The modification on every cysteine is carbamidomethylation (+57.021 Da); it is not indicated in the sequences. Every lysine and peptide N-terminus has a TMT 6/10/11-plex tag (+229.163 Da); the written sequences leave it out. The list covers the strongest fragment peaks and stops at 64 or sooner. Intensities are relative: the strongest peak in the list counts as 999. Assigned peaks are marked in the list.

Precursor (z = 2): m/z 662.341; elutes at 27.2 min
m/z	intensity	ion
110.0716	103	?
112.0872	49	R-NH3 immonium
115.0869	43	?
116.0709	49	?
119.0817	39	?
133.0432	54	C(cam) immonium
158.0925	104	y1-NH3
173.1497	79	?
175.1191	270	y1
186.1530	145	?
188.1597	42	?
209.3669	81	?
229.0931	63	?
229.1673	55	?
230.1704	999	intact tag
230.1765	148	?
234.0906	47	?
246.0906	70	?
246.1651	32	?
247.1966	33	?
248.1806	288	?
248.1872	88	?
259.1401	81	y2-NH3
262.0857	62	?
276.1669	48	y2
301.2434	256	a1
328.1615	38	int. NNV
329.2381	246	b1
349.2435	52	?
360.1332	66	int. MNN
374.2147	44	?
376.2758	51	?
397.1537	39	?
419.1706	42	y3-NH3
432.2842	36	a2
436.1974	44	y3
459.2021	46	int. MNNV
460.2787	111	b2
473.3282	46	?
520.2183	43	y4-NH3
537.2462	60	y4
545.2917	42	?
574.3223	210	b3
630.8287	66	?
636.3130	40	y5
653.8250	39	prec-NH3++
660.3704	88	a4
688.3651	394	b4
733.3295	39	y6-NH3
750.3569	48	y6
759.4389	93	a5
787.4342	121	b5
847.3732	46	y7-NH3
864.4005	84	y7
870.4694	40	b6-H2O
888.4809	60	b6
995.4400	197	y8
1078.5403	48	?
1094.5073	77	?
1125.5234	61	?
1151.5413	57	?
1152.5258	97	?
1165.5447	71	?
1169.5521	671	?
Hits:
1) VMNNVTCTR: secure
Mods: only the fixed ones
Monoisotopic mass: 1322.6638 Da
Bond coverage: 8 of 8
From protein: Fatty acid-binding protein 5 (FABP5, Q01469)

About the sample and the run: Sample from Homo sapiens. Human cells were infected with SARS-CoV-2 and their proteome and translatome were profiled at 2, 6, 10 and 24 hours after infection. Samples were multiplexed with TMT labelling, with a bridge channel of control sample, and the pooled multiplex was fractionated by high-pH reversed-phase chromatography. Experimental condition: run type: fraction series; material: cells; fraction: 5. Proteolysis was carried out with trypsin. Instrument and fragmentation method: Q Exactive HF, HCD.